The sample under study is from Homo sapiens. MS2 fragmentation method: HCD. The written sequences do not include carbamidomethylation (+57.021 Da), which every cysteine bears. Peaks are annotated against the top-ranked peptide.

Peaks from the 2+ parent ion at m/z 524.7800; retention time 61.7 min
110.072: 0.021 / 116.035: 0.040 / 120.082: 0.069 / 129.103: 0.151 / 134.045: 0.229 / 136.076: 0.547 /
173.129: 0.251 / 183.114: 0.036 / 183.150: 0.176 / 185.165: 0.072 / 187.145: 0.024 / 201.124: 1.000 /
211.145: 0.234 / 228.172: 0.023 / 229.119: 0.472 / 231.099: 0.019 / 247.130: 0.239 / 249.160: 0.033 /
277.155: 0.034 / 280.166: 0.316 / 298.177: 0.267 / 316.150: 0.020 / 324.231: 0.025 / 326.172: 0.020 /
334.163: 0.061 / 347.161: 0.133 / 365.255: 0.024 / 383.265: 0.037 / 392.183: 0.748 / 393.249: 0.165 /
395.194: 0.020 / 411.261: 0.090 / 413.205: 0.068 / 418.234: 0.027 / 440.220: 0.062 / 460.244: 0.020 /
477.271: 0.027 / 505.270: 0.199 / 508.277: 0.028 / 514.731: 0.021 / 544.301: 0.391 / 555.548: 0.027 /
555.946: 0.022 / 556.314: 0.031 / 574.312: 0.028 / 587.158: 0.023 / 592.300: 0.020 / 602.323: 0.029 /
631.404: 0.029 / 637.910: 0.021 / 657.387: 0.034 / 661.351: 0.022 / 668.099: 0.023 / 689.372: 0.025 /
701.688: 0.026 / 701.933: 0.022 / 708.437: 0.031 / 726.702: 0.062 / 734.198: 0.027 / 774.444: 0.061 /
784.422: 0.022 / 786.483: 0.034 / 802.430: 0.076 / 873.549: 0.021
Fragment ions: a2 = 201.124; b3 = 392.183; Y immonium = 136.076; b2 = 229.119; y5 = 544.301; internal PLS-H2O = 280.166; internal PLS = 298.177; y2 = 247.130; internal LP = 211.145; y1 = 134.045; b4 = 505.270; internal LP-CO = 183.150; internal LPLS = 411.261; b7 = 802.430; a7 = 774.444; y3 = 334.163; y1-H2O = 116.035; internal LY = 277.155; y6 = 657.387; internal LY-CO = 249.160; b5 = 602.323; a4 = 477.271; internal LPL = 324.231; b7-H2O = 784.422; y3-H2O = 316.150
Assignment: DLYLPLSLD
How sure: 0.90
Could also be: none found
Molecular formula: C49H77N9O16; Calculated monoisotopic mass: 1047.5488 Da; Precursor mass error: -3.2 ppm; Matched intensity: 75%; Protein: Neuronal migration protein doublecortin (DCX, O43602); Residues: 348-356; Organism: Homo sapiens; Measured neutral mass: 1047.545 Da; Order not fixed by the main ion series: D1-L2